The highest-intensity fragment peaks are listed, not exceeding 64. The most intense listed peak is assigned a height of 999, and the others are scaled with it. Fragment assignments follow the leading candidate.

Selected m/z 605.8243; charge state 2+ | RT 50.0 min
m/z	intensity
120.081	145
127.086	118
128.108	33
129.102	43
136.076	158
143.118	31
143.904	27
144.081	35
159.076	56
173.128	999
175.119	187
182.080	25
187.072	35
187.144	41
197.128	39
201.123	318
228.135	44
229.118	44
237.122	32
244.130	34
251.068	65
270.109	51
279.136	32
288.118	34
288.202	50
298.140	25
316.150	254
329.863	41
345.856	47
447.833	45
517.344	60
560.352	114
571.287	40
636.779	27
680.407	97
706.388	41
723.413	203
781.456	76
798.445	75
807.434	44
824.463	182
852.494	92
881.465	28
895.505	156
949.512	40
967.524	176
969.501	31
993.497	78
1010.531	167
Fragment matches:
mz,ion
175.119,y1
288.202,y2
560.352,y4
723.413,y5
824.463,y6
895.505,y7
1010.531,y8
201.123,b2
316.150,b3
706.388,y5-NH3
807.434,y6-NH3
993.497,y8-NH3
298.140,b3-H2O
173.128,a2
159.076,int(DA-CO)
187.072,int(DA)
229.118,int(LD)
270.109,int(DAT-H2O)
288.118,int(DAT)
136.076,Y immonium
Putative IDs: {"SLDATYTK(+43.01)LR": "85%"}
Calculated mass: 1209.6354 Da; Mass error: -1.1 ppm; Protein: ubiquitinyl hydrolase 1 (PTSG_07883, F2UGL5); Location: 5434-5443; Taxon: Salpingoeca rosetta; Observed mass: 1209.634 Da

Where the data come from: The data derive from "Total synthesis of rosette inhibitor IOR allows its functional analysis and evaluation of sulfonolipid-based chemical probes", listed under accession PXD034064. Cleaved with trypsin.